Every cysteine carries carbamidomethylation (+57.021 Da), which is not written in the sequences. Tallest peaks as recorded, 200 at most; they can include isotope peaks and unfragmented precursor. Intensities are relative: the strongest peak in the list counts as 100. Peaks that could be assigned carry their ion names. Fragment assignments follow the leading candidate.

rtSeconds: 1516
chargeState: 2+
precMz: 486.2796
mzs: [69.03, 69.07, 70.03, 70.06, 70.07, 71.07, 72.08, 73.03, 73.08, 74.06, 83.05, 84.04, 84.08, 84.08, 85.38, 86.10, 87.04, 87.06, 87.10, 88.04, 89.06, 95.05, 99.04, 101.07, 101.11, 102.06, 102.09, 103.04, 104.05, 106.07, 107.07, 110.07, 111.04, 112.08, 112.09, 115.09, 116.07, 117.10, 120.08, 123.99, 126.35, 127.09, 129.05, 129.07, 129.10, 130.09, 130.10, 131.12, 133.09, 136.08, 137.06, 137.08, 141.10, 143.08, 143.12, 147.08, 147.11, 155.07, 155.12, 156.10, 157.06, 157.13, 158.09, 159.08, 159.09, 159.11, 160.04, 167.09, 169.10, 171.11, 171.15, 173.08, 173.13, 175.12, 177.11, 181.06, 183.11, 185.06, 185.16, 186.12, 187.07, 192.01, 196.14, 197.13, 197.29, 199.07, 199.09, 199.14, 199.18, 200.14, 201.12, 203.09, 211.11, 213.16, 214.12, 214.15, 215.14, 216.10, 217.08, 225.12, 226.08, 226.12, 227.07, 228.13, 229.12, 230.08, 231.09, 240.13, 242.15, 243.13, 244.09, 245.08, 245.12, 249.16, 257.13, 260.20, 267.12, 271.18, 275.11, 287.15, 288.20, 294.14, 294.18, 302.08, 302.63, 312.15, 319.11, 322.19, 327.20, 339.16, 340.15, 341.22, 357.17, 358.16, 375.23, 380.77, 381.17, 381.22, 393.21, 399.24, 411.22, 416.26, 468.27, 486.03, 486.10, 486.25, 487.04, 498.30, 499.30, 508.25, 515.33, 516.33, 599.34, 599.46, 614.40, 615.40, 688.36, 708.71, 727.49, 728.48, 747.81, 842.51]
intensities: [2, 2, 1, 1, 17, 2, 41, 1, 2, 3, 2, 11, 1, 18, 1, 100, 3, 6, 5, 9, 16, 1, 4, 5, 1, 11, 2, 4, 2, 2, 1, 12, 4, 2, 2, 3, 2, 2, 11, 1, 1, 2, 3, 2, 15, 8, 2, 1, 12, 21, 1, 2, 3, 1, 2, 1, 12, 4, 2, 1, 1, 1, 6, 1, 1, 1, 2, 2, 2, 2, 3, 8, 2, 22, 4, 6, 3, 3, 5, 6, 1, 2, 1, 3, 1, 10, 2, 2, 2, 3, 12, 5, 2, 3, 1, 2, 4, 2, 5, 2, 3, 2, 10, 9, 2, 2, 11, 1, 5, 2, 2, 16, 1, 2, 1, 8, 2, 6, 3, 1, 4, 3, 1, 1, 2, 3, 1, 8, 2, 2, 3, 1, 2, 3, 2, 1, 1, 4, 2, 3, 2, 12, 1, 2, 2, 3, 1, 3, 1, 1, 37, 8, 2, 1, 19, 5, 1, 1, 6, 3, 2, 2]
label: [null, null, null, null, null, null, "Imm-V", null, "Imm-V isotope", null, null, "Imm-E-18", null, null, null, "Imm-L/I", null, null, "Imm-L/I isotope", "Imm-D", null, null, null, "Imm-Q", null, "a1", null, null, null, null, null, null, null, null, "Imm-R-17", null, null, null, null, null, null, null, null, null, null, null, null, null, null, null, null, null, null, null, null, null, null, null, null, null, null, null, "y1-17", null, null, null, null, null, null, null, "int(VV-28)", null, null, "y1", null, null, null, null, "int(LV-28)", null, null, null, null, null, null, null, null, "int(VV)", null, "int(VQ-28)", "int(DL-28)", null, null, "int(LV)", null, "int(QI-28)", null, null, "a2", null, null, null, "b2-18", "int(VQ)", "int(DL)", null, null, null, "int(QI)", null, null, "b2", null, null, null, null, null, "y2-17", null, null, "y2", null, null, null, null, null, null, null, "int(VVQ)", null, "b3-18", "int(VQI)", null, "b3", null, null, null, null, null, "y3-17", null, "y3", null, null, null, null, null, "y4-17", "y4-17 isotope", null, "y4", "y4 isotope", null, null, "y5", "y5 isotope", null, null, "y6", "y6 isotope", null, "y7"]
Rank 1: EDLVVQIR
Match confidence: near certain
Not ruled out: -
Monoisotopic mass: 970.5447 Da
Error: -0.1 ppm
Cleavages seen: 7 of 7
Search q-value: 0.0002
Source protein: Importin subunit alpha (PF3D7_0812400, Q8IAW0)
Location: 24-31
Organism: Plasmodium falciparum
Order not fixed by the main ion series: none

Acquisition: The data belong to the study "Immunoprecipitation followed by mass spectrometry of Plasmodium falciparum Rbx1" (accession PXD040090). The material is from Plasmodium falciparum 3D7. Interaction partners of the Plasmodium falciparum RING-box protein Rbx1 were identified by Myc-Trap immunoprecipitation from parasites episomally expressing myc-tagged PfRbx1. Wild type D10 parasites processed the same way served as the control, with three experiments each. Recorded for this sample: genotype: episomal PfRbx1-myc expression; treatment: Myc-Trap immunoprecipitation; extract: anti-Myc immunoprecipitate eluate. The enzyme used for digestion was trypsin. Instrument: Q Exactive HF; fragmentation: HCD.